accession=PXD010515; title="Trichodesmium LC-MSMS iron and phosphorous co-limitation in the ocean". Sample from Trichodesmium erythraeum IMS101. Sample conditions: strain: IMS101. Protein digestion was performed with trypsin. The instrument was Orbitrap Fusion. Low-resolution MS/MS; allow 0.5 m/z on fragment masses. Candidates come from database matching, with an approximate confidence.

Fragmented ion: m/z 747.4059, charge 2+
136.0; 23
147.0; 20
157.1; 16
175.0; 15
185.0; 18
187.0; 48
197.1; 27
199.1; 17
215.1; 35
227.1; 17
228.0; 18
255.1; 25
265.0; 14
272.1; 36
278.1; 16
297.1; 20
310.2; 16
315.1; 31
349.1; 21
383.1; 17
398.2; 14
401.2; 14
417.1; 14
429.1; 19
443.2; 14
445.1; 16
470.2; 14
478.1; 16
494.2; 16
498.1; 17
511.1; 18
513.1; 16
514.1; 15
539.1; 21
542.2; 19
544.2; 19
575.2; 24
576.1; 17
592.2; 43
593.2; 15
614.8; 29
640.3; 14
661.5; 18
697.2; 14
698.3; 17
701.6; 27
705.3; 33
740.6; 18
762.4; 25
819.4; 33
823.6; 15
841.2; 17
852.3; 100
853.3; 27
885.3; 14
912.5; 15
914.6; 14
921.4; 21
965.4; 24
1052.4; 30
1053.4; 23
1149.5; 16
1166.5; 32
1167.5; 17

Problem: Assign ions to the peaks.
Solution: y(1) = 147.0; y(2) = 278.1; y(3) = 349.1; y(4) = 478.1; y(5) = 592.2; y(6) = 705.3; y(7) = 852.3; y(8) = 965.4; y(9) = 1052.4; y(10) = 1166.5; y(11)^2 = 640.3; b(2) = 215.1; y(5)-17 = 575.2; y(10)-17 = 1149.5; b(2)-18 = 197.1; b(3)-18 = 310.2; b(5)-18 = 511.1; a(2) = 187.0; y(5) 13C = 593.2; y(7) 13C = 853.3; y(9) 13C = 1053.4; y(10) 13C = 1167.5

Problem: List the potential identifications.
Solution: ITLNSIFLNEAMK - secure, 99%

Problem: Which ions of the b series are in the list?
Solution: b2.

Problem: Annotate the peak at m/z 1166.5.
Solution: The signal at m/z 1166.5 is annotated y(10): the last 10 residues (NSIFLNEAMK), charge 1+.